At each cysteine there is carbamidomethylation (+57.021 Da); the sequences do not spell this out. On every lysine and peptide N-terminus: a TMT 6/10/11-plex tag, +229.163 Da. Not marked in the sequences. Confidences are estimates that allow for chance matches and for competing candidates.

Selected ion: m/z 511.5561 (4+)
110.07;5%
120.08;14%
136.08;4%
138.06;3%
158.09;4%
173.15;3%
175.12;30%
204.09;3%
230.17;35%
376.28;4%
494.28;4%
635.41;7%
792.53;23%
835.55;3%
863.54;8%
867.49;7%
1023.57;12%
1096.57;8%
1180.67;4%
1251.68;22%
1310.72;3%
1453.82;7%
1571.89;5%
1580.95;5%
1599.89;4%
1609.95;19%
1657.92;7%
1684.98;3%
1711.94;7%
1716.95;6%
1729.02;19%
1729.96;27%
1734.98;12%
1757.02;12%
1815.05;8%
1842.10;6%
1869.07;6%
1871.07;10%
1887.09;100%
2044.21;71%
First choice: FKECLDKFLR
Match confidence: 0.90
Theoretical neutral mass: 2042.1955 Da | Precursor error: -0.1 ppm | Share of listed intensity explained: 29% | Backbone bonds with an ion: 4 of 9 | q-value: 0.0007 | Protein: N-alpha-acetyltransferase 15, NatA auxiliary subunit (NAA15, Q9BXJ9) | Taxon: Homo sapiens | Residues whose order the peaks leave open: F1-E3, L5-D6, K7-L9
Ions assigned:
cleaved tag 230.17
y(1) 175.12
y(4) 792.53
b(6) 1251.68
immonium F 120.08
b(4) 1023.57
b(3) 863.54
y(1)-NH3 158.09
y(7) 1180.67
a(3) 835.55

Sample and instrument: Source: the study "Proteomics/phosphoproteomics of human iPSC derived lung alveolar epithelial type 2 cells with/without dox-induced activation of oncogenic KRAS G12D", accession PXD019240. Origin (species): Homo sapiens. Recorded for this sample: strain: iPSC line with NKX2-1 GFP and SFTPC tdTomato reporters; material: iPSC-derived alveolar epithelial type 2 cells; genotype: doxycycline-inducible KRAS G12D in AAVS1; extract: whole proteome; tmt mix: doxycycline vs vehicle. Proteolysis: trypsin. The spectra were recorded on Q Exactive HF-X. Fragment peaks have been charge-reduced to 1+ wherever their charge could be determined.